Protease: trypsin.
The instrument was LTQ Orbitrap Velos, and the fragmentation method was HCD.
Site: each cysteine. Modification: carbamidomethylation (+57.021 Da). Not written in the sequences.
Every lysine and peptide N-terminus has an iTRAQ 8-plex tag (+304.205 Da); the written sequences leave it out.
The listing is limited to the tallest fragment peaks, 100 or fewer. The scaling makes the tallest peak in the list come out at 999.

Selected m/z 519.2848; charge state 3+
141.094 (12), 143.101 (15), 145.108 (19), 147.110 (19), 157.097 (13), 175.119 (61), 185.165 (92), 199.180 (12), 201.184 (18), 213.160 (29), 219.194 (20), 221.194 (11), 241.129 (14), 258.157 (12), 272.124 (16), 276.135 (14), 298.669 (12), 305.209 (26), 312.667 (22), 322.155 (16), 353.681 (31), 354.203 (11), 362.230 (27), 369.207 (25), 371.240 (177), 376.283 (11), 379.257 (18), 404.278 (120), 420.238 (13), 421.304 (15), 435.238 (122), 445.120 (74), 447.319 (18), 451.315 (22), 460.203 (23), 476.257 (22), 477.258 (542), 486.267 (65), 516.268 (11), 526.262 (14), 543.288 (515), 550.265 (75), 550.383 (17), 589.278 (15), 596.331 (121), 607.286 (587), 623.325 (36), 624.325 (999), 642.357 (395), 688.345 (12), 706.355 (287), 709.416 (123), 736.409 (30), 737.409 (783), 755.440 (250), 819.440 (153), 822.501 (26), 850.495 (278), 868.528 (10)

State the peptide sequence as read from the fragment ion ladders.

The precursor ion (m/z 519.2848, charge 3+) has a neutral mass of 1554.833 Da.

y ladder, read from the C-terminal end, beginning with water plus a proton (19.018):
y1 175.119: +156.101 = R
y2 322.155: +147.036 = M(+15.99)
y3 435.238: +113.083 = L/I
y4 550.265: +115.027 = D
y5 607.286: +57.021 = G
y6 706.355: +99.069 = V
y7 819.440: +113.085 = L/I
The whole peptide (MH+) lies 736.40 above the last y ion, matching an unresolved gap

b ions: N-terminus first, starting mass one proton (1.007):
b1 362.230: +361.223 = G with the terminal +304.21
b2 477.258: +115.028 = D
b3 624.325: +147.067 = F
b4 737.409: +113.084 = L/I
b5 850.495: +113.086 = L/I

Peptide match GDFILVGDLM(+15.99)R; calc. mass 1554.838 Da. The mass differences alone cannot distinguish L from I.

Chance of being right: 99%
Peak identities: 157.097 -> VG internal | 175.119 -> y1+ | 185.165 -> LV-CO internal | 213.160 -> LV internal | 258.157 -> y2-CH4SO+ | 272.124 -> VGD internal | 305.209 -> cleaved tag | 322.155 -> y2+ | 353.681 -> y6++ | 362.230 -> b1+ | 371.240 -> y3-CH4SO+ | 435.238 -> y3+ | 477.258 -> b2+ | 486.267 -> y4-CH4SO+ | 543.288 -> y5-CH4SO+ | 550.265 -> y4+ | 589.278 -> y5-H2O+ | 596.331 -> a3+ | 607.286 -> y5+ | 624.325 -> b3+ | 642.357 -> y6-CH4SO+ | 688.345 -> y6-H2O+ | 706.355 -> y6+ | 709.416 -> a4+ | 737.409 -> b4+ | 755.440 -> y7-CH4SO+ | 819.440 -> y7+ | 822.501 -> a5+ | 850.495 -> b5+ | 868.528 -> y8-CH4SO+